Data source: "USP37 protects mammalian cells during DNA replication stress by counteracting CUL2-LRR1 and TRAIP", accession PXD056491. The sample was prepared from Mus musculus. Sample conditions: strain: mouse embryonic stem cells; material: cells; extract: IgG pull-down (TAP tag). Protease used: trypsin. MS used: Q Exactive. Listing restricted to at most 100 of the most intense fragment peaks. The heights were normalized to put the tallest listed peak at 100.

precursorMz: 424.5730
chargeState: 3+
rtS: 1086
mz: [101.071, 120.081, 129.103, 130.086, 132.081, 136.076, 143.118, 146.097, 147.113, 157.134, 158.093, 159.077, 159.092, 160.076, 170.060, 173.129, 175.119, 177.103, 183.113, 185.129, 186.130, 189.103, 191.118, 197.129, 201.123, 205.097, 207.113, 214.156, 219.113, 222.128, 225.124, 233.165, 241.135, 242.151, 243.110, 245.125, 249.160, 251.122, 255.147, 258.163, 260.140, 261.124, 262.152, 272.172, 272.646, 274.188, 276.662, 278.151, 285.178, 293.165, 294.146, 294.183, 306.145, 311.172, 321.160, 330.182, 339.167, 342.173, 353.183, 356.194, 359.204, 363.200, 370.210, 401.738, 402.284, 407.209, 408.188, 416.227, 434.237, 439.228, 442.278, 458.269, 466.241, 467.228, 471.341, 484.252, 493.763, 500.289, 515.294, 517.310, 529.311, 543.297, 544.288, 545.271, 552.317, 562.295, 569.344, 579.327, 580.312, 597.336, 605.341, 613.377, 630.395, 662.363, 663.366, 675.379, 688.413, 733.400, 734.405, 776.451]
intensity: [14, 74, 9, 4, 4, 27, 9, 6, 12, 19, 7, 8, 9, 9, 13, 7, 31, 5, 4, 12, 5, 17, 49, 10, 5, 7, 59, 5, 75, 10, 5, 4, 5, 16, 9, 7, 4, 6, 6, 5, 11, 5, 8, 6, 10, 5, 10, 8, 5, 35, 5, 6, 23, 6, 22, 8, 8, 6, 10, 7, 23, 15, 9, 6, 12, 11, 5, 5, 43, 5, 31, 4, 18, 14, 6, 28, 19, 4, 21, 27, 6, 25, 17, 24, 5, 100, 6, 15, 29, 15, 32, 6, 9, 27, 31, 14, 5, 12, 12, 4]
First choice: QLQNIIQATSR (confidence 0.99)
Elemental formula: C53H94N18O18
Calculated monoisotopic mass: 1270.6993 Da
Precursor error: -1.7 ppm
Share of listed intensity explained: 32%
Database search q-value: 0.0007
From protein: Desmoplakin (Dsp, E9Q557)
Neutral mass: 1270.697 Da
Fragment annotation:
101.071 → a1
158.093 → y1-NH3
175.119 → y1
214.156 → a2
225.124 → b2-NH3
242.151 → b2
245.125 → y2-NH3
262.152 → y2
272.646 → y5-H2O^2
353.183 → b3-NH3
356.194 → LQN internal
363.200 → y3
370.210 → b3
416.227 → y4-H2O
434.237 → y4
466.241 → b4-H2O
467.228 → b4-NH3
484.252 → b4
544.288 → y5-H2O
545.271 → y5-NH3
562.295 → y5
569.344 → a5
579.327 → b5-H2O
580.312 → b5-NH3
597.336 → b5
675.379 → y6